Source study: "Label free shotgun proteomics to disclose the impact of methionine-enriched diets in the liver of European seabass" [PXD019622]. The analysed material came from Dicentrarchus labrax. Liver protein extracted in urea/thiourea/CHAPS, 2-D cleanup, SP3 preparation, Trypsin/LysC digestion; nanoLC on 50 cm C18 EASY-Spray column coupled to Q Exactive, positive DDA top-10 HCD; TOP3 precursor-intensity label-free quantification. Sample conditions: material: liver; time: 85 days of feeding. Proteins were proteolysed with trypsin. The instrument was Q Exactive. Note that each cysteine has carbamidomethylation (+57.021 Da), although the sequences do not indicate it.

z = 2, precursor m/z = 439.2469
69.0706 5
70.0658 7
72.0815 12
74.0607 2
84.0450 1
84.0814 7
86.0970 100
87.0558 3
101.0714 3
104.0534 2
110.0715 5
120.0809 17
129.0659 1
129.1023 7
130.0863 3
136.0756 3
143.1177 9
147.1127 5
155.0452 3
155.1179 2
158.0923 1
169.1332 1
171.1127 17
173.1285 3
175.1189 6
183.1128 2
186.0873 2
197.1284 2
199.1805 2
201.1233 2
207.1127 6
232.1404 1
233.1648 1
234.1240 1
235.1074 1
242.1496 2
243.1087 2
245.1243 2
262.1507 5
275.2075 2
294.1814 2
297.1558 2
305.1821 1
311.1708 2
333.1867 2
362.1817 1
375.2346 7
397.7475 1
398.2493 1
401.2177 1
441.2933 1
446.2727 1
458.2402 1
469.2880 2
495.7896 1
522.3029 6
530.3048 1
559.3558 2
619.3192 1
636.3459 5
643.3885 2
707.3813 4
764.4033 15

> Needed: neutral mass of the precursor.
In daltons, 876.479, from (m/z − 1.00728) × 2.

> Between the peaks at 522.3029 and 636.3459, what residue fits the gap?
It works out to 114.0430, which fits asparagine (N) (residue mass 114.0429).

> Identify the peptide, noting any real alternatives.
IGANFLSR
ID confidence: 99%

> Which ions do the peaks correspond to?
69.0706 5 ?
70.0658 7 ?
72.0815 12 ?
74.0607 2 ?
84.0450 1 ?
84.0814 7 ?
86.0970 100 immonium L/I
87.0558 3 immonium N
101.0714 3 GA-CO internal
104.0534 2 ?
110.0715 5 ?
120.0809 17 immonium F
129.0659 1 GA internal
129.1023 7 ?
130.0863 3 ?
136.0756 3 ?
143.1177 9 a2
147.1127 5 ?
155.0452 3 ?
155.1179 2 ?
158.0923 1 y1-NH3
169.1332 1 ?
171.1127 17 b2
173.1285 3 LS-CO internal
175.1189 6 y1
183.1128 2 LS-H2O internal
186.0873 2 AN internal
197.1284 2 ?
199.1805 2 ?
201.1233 2 LS internal
207.1127 6 ?
232.1404 1 ?
233.1648 1 ?
234.1240 1 ?
235.1074 1 ?
242.1496 2 b3
243.1087 2 GAN internal
245.1243 2 y2-NH3
262.1507 5 y2
275.2075 2 ?
294.1814 2 ?
297.1558 2 ?
305.1821 1 ?
311.1708 2 ?
333.1867 2 ?
362.1817 1 ?
375.2346 7 y3
397.7475 1 ?
398.2493 1 ?
401.2177 1 ?
441.2933 1 ?
446.2727 1 ?
458.2402 1 ?
469.2880 2 ?
495.7896 1 ?
522.3029 6 y4
530.3048 1 ?
559.3558 2 ?
619.3192 1 y5-NH3
636.3459 5 y5
643.3885 2 ?
707.3813 4 y6
764.4033 15 y7

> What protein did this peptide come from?
Aspartate aminotransferase (LOC127351628, A0A8C4EX40), residues 158 to 165.